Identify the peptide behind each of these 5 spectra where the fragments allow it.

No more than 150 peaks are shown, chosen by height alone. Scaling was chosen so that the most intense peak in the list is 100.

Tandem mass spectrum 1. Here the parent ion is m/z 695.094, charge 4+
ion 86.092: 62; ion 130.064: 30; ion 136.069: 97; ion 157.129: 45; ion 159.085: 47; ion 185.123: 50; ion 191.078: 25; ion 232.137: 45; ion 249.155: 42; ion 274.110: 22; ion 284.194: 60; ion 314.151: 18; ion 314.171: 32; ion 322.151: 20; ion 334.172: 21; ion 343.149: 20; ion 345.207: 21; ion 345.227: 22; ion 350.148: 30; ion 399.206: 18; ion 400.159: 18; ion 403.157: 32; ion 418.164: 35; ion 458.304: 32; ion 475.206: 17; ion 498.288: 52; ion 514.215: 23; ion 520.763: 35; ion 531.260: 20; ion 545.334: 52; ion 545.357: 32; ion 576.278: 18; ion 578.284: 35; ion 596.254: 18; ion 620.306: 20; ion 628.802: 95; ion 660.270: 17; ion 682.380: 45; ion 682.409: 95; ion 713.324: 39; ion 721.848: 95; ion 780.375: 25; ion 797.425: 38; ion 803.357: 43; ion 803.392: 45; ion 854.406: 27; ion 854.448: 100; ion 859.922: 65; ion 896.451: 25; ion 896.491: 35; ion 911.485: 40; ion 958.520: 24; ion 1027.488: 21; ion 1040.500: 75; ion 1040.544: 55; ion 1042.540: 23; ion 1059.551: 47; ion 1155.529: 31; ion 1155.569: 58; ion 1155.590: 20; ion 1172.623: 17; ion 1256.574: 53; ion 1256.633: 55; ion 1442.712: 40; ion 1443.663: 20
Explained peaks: 232.137 -> y2 +GR; 345.227 -> y3 +I; 458.304 -> y4 +L; 545.334 -> y5 +S; 682.409 -> y6 +H; 797.425 -> y7 +D; 854.448 -> y8 +G; 1040.544 -> y9 +W; 520.763 -> y9++; 1155.569 -> y10 +D; 578.284 -> y10++; 628.802 -> y11++ +T; 721.848 -> y12++ +W; 803.392 -> y13++ +Y; 859.922 -> y14++ +L; 284.194 -> b3 +ALV; 498.288 -> b5 +VD; 896.491 -> b9; 1059.551 -> b10 +Y; 1172.623 -> b11 +L; 713.324 -> y12-NH3++; 1042.540 -> b10-NH3; 1155.590 -> b11-NH3; 314.171 -> VVD internal; 350.148 -> YW internal
Interpretation: ALVVDVQNGYLYWTDWGDHSLIGR [very high, 99%]
Formula: C128H185N33O37
Bond coverage: 16 of 23
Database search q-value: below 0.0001
Observed mass: 2776.347 Da

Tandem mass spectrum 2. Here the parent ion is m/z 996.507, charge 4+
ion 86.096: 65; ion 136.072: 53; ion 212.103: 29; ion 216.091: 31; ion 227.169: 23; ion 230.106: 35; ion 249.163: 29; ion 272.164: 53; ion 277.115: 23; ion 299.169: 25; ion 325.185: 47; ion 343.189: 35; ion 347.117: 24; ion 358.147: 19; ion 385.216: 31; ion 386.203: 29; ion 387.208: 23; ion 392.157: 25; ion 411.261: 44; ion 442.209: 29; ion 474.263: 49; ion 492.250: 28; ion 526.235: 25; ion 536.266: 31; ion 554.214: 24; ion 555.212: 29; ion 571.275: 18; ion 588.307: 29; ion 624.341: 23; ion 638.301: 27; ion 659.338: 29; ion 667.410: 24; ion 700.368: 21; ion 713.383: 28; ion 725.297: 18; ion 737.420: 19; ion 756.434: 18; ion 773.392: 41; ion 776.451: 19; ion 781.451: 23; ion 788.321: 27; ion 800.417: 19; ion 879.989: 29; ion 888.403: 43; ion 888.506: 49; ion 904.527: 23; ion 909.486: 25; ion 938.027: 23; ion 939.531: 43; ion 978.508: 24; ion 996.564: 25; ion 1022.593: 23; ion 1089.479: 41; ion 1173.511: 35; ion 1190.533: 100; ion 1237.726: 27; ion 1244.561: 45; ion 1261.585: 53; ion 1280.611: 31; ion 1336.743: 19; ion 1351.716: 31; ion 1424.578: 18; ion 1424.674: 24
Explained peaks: 474.263 -> y4; 588.307 -> y5 +N; 659.338 -> y6 +A; 773.392 -> y7 +N; 888.403 -> y8 +D; 1089.479 -> y10 +NS; 1190.533 -> y11 +T; 1261.585 -> y12 +A; 343.189 -> b3 +QTI; 385.216 -> y3-H2O; 386.203 -> y3-NH3; 571.275 -> y5-NH3; 1173.511 -> y11-NH3; 1244.561 -> y12-NH3; 212.103 -> b2-H2O; 325.185 -> b3-H2O; 624.341 -> b6-NH3; 737.420 -> b7-NH3; 781.451 -> b14-H2O++; 888.506 -> b16-H2O++; 938.027 -> b17-H2O++; 277.115 -> FE internal; 299.169 -> IQG internal; 86.096 -> immonium L/I; 136.072 -> immonium Y
Interpretation: QTIIQGILIEHLYGLTVFENYLYATNSDNANAQQK [low, 60%]
Observed mass: 3981.999 Da

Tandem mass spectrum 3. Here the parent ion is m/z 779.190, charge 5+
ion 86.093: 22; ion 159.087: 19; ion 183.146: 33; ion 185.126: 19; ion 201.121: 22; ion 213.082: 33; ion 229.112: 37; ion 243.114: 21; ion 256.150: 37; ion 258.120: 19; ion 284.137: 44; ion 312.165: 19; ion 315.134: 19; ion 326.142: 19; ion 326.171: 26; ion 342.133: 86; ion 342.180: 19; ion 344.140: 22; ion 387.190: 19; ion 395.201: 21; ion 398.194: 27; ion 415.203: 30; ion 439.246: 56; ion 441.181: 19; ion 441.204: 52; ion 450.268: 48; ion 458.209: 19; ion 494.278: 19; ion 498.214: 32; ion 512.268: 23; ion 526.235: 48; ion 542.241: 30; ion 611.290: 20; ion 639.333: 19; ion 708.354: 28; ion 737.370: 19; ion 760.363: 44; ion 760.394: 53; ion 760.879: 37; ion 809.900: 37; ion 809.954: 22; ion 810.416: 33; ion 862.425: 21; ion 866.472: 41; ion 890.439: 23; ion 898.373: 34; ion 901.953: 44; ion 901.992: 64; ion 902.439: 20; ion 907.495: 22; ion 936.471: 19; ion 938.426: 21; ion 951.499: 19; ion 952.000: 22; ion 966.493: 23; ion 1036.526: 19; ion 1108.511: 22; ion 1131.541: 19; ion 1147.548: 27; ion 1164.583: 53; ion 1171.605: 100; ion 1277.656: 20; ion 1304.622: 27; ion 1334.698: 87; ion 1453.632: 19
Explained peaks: 450.268 -> y4; 1036.526 -> y9; 1277.656 -> y11 +LQ; 639.333 -> y11++; 1334.698 -> y12 +G; 760.394 -> y14++ +GQ; 809.900 -> y15++ +V; 866.472 -> y16++ +L; 901.992 -> y17++ +A; 951.499 -> y18++ +V; 1171.605 -> y22++; 326.171 -> b3 +VEP; 439.246 -> b4 +I; 1164.583 -> b10; 890.439 -> y8-NH3; 1147.548 -> b10-NH3; 201.121 -> a2; 342.133 -> PDE internal; 342.180 -> VGQG internal; 387.190 -> GDLT internal; 494.278 -> PIPW internal; 952.000 -> y18++ iso1
Interpretation: VEPIPWNQAEGDLTPDEVVALVGQGLQEGERDFGVK [high, 90%]
Formula: C172H267N45O58
Bond coverage: 13 of 35
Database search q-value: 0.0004
Observed mass: 3890.914 Da

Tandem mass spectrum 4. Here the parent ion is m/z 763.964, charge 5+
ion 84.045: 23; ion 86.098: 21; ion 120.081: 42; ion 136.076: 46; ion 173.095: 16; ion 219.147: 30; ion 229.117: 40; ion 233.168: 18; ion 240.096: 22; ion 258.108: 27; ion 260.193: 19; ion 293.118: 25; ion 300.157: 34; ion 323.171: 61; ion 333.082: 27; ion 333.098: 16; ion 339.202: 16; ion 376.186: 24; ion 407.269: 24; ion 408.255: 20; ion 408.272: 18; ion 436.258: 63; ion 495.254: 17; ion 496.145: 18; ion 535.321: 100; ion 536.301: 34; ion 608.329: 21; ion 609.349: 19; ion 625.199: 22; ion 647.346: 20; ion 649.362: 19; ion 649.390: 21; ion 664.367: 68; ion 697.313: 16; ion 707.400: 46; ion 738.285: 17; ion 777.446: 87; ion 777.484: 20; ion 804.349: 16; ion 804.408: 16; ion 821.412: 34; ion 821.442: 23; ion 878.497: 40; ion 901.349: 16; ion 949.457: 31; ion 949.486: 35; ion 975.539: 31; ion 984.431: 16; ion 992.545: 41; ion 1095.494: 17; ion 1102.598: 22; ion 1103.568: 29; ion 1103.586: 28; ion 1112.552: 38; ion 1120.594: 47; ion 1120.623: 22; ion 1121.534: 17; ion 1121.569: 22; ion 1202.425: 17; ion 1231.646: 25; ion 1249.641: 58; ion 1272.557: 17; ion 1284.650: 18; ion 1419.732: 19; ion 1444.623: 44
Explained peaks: 260.193 -> y2 +LK; 407.269 -> y3 +F; 536.301 -> y4 +E; 664.367 -> y5 +Q; 777.446 -> y6 +L; 878.497 -> y7 +T; 992.545 -> y8 +N; 1120.594 -> y9 +Q; 1249.641 -> y10 +E; 1419.732 -> y12 +AV; 173.095 -> b2 +AT; 495.254 -> b5 +PPQ; 608.329 -> b6 +I; 707.400 -> b7 +V; 821.442 -> b8 +N; 1121.569 -> b11 +GDQ; 1444.623 -> b13 +YC[+57.0215]; 647.346 -> y5-NH3; 1102.598 -> y9-H2O; 1231.646 -> y10-H2O; 804.408 -> b8-NH3; 1103.568 -> b11-H2O; 229.117 -> VE internal; 240.096 -> EQ-H2O internal; 258.108 -> EQ internal; 323.171 -> PPQ internal; 339.202 -> PQI internal; 376.186 -> FVE internal; 496.145 -> YC[+57.0215]GD internal; 535.321 -> PPQIV internal; 649.362 -> PPQIVN internal; 84.045 -> immonium E-H2O; 86.098 -> immonium L/I; 120.081 -> immonium F; 136.076 -> immonium Y
Interpretation: ATPPQIVNGDQYC[+57.0215]GDYELFVEAVEQNTLQEFLK [very high, 99%]
Formula: C170H255N41O57S
Bond coverage: 17 of 32
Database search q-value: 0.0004
Observed mass: 3814.784 Da

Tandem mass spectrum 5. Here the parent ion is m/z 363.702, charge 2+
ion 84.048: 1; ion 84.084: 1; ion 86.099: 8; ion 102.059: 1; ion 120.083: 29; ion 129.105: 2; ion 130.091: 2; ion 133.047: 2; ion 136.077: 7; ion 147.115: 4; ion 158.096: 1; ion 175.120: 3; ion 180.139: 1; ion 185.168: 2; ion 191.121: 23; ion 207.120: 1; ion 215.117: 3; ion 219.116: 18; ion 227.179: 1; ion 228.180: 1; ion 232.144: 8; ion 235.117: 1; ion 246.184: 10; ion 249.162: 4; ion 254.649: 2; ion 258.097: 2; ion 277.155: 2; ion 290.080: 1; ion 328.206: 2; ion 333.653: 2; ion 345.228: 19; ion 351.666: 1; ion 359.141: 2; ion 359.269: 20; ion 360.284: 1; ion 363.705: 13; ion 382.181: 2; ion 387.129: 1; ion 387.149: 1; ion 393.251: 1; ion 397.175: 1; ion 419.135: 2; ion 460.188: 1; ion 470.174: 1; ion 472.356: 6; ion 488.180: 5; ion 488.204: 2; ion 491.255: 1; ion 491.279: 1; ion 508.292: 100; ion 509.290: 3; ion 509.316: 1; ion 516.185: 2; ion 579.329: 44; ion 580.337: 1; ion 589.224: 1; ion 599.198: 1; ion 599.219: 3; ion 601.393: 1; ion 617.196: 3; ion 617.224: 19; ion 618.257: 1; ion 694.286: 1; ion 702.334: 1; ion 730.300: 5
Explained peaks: nothing assigned
Interpretation: none found
Observed mass: 725.389 Da

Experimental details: This sample is of Homo sapiens origin. Proteins were proteolysed with trypsin. MS instrument: TripleTOF 5600.